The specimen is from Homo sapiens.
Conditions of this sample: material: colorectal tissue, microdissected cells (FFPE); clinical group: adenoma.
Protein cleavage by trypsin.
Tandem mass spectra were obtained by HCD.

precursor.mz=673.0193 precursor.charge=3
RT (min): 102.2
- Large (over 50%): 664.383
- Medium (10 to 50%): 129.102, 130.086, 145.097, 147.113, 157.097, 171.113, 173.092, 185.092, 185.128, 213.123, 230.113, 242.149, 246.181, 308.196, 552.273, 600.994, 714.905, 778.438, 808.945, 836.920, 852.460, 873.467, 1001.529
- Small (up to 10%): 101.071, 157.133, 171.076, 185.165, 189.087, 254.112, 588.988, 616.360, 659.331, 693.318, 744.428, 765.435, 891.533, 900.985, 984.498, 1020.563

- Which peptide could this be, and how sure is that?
  #1 ESPSSTTPPIEISSSRLTK, probability 99%

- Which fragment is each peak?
  y12++ (664.38); y17+++ (600.99); y1 (147.11); y13++ (714.91); y16++ (852.46); y15++ (808.95); internal SP (185.09); internal SP-CO (157.10); y7 (778.44); y1-H2O (129.10); y1-NH3 (130.09); internal PPI (308.20); a2 (189.09); y17++ (900.99); y14++ (765.44); y8 (891.53); y9 (1020.56)